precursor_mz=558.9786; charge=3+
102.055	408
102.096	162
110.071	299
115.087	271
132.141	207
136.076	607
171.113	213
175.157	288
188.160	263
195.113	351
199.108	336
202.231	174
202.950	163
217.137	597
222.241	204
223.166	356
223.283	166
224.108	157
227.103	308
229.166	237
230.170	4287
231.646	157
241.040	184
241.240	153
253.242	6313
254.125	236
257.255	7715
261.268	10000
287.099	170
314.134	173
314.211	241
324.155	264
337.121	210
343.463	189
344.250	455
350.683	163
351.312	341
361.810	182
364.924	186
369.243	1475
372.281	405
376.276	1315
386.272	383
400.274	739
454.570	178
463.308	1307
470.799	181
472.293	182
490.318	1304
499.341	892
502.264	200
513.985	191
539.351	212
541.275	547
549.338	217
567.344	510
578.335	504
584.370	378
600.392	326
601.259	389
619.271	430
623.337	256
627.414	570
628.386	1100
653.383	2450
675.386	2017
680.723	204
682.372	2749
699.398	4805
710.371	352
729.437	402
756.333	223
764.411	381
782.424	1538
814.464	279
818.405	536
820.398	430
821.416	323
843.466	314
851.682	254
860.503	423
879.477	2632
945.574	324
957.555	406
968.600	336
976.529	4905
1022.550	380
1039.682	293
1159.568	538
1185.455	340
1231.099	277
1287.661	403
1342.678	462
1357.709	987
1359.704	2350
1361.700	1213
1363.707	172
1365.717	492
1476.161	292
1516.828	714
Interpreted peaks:
E immonium 102.055
Y immonium 136.076
whole tag 230.170
PTD internal 314.134
PPE internal 324.155
y1 376.276
b1 386.272
y2 490.318
b3-NH3 567.344
b3 584.370
PPEYN internal 601.259
y3 653.383
b4-NH3 682.372
b4 699.398
y4-H2O 764.411
y4 782.424
y5 879.477
y6 976.529
b7 1022.550
Assignment: [+229.1629]-RPTDPPEYNK[+229.1629] - confident, 99%
PTMs: a TMT 6/10/11-plex tag on the N-terminus and a TMT 6/10/11-plex tag on K10; Calculated mass: 1673.9143 Da; Error: -0.2 ppm; Matched intensity: 34%; Protein match: NAD(P) transhydrogenase, mitochondrial (MGAL_10B079845, A0A8B6HSX3); Organism: Mytilus galloprovincialis; Order taken from the database: P2-T3

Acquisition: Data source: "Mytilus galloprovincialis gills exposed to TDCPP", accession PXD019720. The sample derives from Mytilus galloprovincialis. Sample conditions: run type: fraction series; material: gills; mixed conditions: control, solvent control (acetone) and TDCPP 10 µg/L at 7 and 28 days; extract: high pH reversed-phase peptide fraction; fraction: fraction 4. Digestion enzyme: trypsin. MS used: LTQ Orbitrap Elite.